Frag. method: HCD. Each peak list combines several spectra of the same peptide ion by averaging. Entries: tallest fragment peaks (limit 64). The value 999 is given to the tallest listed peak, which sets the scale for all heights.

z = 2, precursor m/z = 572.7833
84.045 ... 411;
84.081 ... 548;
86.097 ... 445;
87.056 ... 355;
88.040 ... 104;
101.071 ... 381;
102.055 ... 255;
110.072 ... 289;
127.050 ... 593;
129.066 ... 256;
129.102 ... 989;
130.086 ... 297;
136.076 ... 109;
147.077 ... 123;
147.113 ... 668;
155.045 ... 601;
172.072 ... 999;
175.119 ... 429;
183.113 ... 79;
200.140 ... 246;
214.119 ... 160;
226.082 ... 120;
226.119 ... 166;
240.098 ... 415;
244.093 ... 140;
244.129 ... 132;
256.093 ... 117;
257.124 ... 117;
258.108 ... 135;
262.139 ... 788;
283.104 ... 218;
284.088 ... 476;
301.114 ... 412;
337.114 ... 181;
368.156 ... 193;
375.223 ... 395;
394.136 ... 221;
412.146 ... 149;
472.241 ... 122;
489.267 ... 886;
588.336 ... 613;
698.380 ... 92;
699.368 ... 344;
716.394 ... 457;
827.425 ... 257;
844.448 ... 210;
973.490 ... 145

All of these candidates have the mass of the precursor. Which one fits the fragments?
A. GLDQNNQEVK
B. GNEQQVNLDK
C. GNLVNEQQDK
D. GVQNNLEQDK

Chosen: B (GNEQQVNLDK).

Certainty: high
Annotated peaks: 84.045 (imm. E-H2O) | 84.081 (imm. K-NH3) | 86.097 (imm. L/I) | 87.056 (imm. N) | 88.040 (imm. D) | 101.071 (imm. Q) | 102.055 (imm. E) | 129.102 (y1-H2O) | 130.086 (y1-NH3) | 147.113 (y1) | 155.045 (b2-NH3) | 172.072 (b2) | 214.119 (internal VN) | 226.082 (internal NE-H2O) | 240.098 (internal EQ-H2O) | 244.093 (internal NE) | 244.129 (y2-H2O) | 257.124 (internal QQ) | 258.108 (internal EQ) | 262.139 (y2) | 283.104 (b3-H2O) | 284.088 (b3-NH3) | 301.114 (b3) | 375.223 (y3) | 412.146 (b4-NH3) | 472.241 (y4-NH3) | 489.267 (y4) | 588.336 (y5) | 698.380 (y6-H2O) | 699.368 (y6-NH3) | 716.394 (y6) | 827.425 (y7-NH3) | 844.448 (y7) | 973.490 (y8)